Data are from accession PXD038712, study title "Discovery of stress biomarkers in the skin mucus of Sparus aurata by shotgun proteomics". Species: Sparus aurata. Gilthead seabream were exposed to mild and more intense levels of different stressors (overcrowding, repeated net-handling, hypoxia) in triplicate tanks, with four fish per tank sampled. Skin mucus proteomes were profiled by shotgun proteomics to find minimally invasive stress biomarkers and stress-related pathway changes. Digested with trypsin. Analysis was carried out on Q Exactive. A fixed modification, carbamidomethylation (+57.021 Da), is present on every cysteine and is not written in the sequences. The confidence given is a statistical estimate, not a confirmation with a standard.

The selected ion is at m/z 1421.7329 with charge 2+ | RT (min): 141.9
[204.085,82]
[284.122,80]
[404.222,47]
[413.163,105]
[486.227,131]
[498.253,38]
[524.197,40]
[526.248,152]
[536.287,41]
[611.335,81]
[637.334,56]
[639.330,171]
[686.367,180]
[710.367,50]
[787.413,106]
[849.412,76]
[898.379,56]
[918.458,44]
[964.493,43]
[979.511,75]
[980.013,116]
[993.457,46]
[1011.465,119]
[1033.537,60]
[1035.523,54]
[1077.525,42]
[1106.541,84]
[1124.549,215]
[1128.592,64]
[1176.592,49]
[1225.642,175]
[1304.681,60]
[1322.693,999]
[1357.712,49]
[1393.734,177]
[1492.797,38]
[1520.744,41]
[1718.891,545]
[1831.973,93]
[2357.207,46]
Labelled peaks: 686.37 is y6, 787.41 is y7 +T, 918.46 is y8 +M, 1128.59 is y10 +PL, 1225.64 is y11 +P, 1322.69 is y12 +P, 1393.73 is y13 +A, 1492.80 is y14 +V, 1718.89 is y16 +PE, 1831.97 is y17 +L, 2357.21 is y22, 486.23 is b5, 898.38 is b9, 1011.47 is b10 +L, 1124.55 is b11 +L, 1520.74 is b15, 1304.68 is y12-H2O, 993.46 is b10-H2O, 1106.54 is b11-H2O, 284.12 is internal PGE, 413.16 is internal PGEE, 526.25 is internal PGEEL, 536.29 is internal PPPLM, 637.33 is internal PPPLMT, 639.33 is internal PGEELL
Best hit: ATGQQPGEELLPEVAPPPLMTPDVEVK
Est. probability: 90%
Other contenders: none
Precursor mass error: +1.5 ppm | Intensity explained: 81% | Bonds covered: 12 of 26 | Organism: Sparus aurata | Measured neutral mass: 2841.451 Da | Order not shown by the fragments: A1-Q5, P6-E9, P12-E13, P18-L19, P22-K27